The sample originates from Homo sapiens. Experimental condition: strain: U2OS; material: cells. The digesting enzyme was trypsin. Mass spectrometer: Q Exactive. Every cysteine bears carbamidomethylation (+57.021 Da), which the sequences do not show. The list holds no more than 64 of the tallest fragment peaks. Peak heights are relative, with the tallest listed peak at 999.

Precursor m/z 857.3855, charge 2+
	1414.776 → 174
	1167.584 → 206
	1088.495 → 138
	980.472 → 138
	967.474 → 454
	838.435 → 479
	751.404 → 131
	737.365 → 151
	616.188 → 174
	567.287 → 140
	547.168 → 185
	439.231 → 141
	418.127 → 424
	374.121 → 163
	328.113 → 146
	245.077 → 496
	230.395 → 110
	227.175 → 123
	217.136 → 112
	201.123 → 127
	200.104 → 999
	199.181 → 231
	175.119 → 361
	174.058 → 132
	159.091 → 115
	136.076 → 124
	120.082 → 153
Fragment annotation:
175.119: y1
439.231: y3
567.287: y4
751.404: y6
838.435: y7
967.474: y8
1167.584: y10
174.058: b1
418.127: b3
547.168: b4
616.188: b5-H2O
201.123: int(SL)
245.077: int(DE)
374.121: int(DEE)
136.076: imm. Y
Candidate: [+42.0106]-MDEESLESALQTYR (confident)
Mods: acetylation on the N-terminus
Chemical formula: C71H112N18O29S
Share of listed intensity explained: 59%
Cleavages seen: 9 of 13
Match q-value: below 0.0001
Protein match: Zinc finger CCCH-type with G patch domain-containing protein (ZGPAT, Q8N5A5)
Residues: 1-14
Residues whose order the peaks leave open: D2-E3, S5-L6, A9-L10, T12-Y13